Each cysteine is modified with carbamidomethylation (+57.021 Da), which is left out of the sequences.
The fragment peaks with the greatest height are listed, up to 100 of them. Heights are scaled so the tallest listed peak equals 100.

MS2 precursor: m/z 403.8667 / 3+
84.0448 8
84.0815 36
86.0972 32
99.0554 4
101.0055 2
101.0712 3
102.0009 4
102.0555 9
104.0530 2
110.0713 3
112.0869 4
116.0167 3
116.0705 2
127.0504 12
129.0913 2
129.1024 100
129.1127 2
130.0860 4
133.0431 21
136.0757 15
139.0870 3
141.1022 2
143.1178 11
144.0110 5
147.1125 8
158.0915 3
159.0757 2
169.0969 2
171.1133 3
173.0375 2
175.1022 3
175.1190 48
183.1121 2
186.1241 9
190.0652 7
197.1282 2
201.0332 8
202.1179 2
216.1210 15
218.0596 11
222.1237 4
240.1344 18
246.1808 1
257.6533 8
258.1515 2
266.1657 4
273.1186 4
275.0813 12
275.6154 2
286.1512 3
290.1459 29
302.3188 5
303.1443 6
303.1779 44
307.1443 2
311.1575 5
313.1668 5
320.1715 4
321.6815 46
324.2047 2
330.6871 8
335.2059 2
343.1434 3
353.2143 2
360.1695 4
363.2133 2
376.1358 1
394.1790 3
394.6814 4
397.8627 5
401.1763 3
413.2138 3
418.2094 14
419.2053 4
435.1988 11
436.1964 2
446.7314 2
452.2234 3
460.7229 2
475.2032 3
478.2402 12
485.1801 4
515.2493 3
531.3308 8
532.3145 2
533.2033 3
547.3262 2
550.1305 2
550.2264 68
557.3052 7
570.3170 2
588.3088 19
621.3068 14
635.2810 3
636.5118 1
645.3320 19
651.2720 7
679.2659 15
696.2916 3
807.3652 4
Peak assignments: [(175.1190, "y1 +R"), (290.1459, "y2 +D"), (202.1179, "y3^2 +I"), (531.3308, "y4 +K"), (266.1657, "y4^2"), (330.6871, "y5^2 +E"), (320.1715, "b2 +YR"), (435.1988, "b3 +D"), (550.2264, "b4 +D"), (275.6154, "b4^2"), (679.2659, "b5 +E"), (807.3652, "b6 +K"), (460.7229, "b7^2 +I"), (158.0915, "y1-NH3"), (273.1186, "y2-NH3"), (257.6533, "y4-NH3^2"), (321.6815, "y5-H2O^2"), (515.2493, "y8-NH3^2"), (303.1443, "b2-NH3"), (533.2033, "b4-NH3"), (651.2720, "a5"), (397.8627, "parent-H2O^3"), (84.0448, "Imm-E-H2O"), (84.0815, "Imm-K-NH3"), (86.0972, "Imm-L/I"), (102.0555, "Imm-E"), (112.0869, "Imm-R-NH3"), (129.1127, "Imm-R"), (136.0757, "Imm-Y")]
Interpretation: YRDDEKIDR (confidence 99%)
PTMs: none; Formula: C50H80N16O19; Monoisotopic mass: 1208.5786 Da; Bond coverage: 7 of 8; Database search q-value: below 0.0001; From protein: LSU ribosomal protein L19E (QR46_3505, A0A132NR80); Organism: Giardia duodenalis; Stretches of unproven order: Y1-R2

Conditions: The sample is from Giardia duodenalis assemblage B. Experimental condition: strain: WBC6; material: trophozoites; genotype: wild type (untransfected); medium: modified TYI-S-33. Digestion of the proteins employed trypsin. Acquired on Q Exactive HF with HCD.